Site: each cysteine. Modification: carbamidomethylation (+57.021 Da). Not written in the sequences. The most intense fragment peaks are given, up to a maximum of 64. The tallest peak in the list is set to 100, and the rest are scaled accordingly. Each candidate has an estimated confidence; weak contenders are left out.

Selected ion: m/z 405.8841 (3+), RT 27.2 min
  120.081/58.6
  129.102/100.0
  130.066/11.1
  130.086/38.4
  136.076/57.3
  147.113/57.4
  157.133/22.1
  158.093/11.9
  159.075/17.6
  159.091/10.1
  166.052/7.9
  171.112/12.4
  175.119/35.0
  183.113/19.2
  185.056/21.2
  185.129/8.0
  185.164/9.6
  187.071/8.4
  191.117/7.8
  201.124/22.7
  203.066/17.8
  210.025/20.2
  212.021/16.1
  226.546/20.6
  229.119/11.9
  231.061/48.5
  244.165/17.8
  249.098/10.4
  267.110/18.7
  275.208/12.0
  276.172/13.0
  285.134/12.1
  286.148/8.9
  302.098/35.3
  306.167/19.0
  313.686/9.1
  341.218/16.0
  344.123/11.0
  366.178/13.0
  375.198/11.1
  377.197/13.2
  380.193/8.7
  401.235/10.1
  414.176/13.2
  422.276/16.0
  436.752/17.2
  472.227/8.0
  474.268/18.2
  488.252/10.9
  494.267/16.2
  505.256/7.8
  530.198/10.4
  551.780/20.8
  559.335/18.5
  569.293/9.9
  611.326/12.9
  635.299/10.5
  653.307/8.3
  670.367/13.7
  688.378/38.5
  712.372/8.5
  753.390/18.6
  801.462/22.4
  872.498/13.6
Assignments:
y1+ 147.113
y2+ 275.208
y3+ 422.276
y4+ 559.335
y5+ 688.378
y6+ 801.462
y6++ 401.235
y7+ 872.498
y7++ 436.752
y8++ 494.267
y9++ 551.780
b2+ 229.119
y1-H2O+ 129.102
y1-NH3+ 130.086
y5-H2O+ 670.367
a2+ 201.124
int DDA 302.098
int IEH 380.193
int EHF 414.176
Imm-F 120.081
Best hit: LDDAIEHFKK
Probability: 99%
Elemental formula: C55H86N14O17 | Species: Fervidobacterium pennivorans | Precursor neutral mass: 1214.630 Da | Residues whose order the peaks leave open: none

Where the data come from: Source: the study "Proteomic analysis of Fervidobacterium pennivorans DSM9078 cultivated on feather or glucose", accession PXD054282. The sample originates from Fervidobacterium pennivorans DSM 9078. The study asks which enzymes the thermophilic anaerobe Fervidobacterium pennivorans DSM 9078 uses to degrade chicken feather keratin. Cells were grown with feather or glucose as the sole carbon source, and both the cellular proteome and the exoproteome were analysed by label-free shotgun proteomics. Sample conditions: strain: DSM 9078; genome: CP003260. Enzyme: trypsin. For these measurements the instrument was Orbitrap Exploris 480.